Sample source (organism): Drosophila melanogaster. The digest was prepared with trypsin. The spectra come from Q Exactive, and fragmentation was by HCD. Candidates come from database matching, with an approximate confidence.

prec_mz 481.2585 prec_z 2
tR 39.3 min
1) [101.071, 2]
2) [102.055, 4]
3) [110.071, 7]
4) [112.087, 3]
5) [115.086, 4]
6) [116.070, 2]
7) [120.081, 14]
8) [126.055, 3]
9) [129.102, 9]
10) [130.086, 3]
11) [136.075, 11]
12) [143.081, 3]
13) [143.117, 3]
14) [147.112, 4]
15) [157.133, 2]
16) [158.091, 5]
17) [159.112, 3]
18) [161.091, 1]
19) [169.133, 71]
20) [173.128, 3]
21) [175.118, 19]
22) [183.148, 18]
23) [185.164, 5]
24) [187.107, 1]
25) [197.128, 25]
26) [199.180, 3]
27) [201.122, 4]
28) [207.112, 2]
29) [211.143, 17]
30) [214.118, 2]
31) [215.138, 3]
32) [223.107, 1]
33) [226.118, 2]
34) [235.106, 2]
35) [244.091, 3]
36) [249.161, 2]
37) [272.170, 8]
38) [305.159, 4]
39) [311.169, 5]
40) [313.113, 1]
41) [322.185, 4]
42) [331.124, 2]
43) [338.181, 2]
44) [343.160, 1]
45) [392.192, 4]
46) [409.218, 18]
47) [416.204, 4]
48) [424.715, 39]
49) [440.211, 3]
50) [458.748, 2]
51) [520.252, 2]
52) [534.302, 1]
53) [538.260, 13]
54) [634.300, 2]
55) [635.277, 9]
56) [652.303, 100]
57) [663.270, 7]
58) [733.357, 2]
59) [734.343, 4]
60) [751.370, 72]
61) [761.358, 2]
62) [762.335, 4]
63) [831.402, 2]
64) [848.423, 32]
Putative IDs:
#1 LPVNESFR (confidence 0.99)
Chemical formula: C43H68N12O13
Precursor mass error: -0.5 ppm
Bonds covered: 7 of 7
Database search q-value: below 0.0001
Order not fixed by the main ion series: none
Ions assigned: 652.303 [y5] | 751.370 [y6] | 169.133 [int. PV-CO] | 424.715 [y7(2+)] | 848.423 [y7] | 197.128 [int. PV] | 175.118 [y1] | 183.148 [a2] | 409.218 [y3] | 211.143 [b2] | 120.081 [Imm-F] | 538.260 [y4] | 635.277 [y5-NH3] | 311.169 [int. PVN] | 158.091 [y1-NH3] | 305.159 [y2-NH3] | 322.185 [y2] | 392.192 [y3-NH3] | 416.204 [y7-NH3(2+)] | 734.343 [y6-NH3] | 102.055 [Imm-E] | 244.091 [int. NE] | 440.211 [int. PVNE] | 112.087 [Imm-R-NH3] | 214.118 [int. VN] | 520.252 [y4-H2O] | 207.112 [int. SF-CO] | 331.124 [int. NES] | 235.106 [int. SF] | 831.402 [y7-NH3] | 733.357 [y6-H2O] | 313.113 [int. NES-H2O] | 343.160 [int. VNE]